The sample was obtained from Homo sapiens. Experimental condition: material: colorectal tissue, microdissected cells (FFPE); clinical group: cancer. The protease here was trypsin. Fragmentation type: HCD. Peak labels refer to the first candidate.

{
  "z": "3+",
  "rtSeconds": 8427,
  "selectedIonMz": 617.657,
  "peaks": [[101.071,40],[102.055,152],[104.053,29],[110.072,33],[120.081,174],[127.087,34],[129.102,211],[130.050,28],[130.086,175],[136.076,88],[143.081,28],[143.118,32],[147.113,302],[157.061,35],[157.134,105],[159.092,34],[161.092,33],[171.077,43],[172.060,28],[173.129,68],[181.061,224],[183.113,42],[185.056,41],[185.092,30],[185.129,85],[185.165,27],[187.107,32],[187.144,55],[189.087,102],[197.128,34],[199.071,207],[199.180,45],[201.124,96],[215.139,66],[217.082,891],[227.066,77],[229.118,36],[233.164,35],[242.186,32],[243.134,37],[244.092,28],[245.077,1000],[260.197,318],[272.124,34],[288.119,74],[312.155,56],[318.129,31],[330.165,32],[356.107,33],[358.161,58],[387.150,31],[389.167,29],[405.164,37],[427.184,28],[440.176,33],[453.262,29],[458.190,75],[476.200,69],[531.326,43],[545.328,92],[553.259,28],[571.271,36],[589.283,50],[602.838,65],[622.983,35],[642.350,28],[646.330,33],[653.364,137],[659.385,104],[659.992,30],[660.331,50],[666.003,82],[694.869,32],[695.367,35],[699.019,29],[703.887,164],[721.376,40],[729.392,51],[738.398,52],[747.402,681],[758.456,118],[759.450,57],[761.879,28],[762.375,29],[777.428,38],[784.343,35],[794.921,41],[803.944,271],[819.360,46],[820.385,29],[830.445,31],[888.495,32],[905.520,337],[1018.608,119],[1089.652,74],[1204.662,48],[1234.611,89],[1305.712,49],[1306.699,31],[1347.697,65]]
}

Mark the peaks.
147.113 y1 +K | 260.197 y2 +L | 531.326 y4 +RD | 659.385 y5 +Q | 758.456 y6 +V | 905.520 y7 +F | 453.262 y7(2+) | 1018.608 y8 +I | 1089.652 y9 +A | 545.328 y9(2+) | 1204.662 y10 +D | 602.838 y10(2+) | 1305.712 y11 +T | 653.364 y11(2+) | 703.887 y12(2+) +T | 747.402 y13(2+) +S | 803.944 y14(2+) +I | 245.077 b2 +DE | 358.161 b3 +I | 129.102 y1-18 | 130.086 y1-17 | 242.186 y2-18 | 888.495 y7-17 | 695.367 y12-17(2+) | 738.398 y13-18(2+) | 227.066 b2-18 | 427.184 b4-18 | 217.082 a2 | 330.165 a3 | 157.134 int AI-28 | 161.092 int ST-28 | 171.077 int ST-18 | 173.129 int IS-28 | 183.113 int IS-18 | 185.129 int AI | 189.087 int ST | 201.124 int IS | 215.139 int EI-28 | 229.118 int DL | 243.134 int EI | 288.119 int TDA | 318.129 int TTD | 389.167 int TTDA | 405.164 int STTD | 101.071 immonium Q | 102.055 immonium E | 120.081 immonium F

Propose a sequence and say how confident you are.
#1 DEISTTDAIFVQRDLK: very high, 99%

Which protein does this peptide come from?
Plasminogen activator inhibitor 1 (SERPINE1, P05121), residues 112 to 127.

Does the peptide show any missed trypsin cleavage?
1; cleavage was missed after R13.

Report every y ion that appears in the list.
y1, y2, y4, y5, y6, y7, y8, y9, y10, y11, y12, y13 and y14.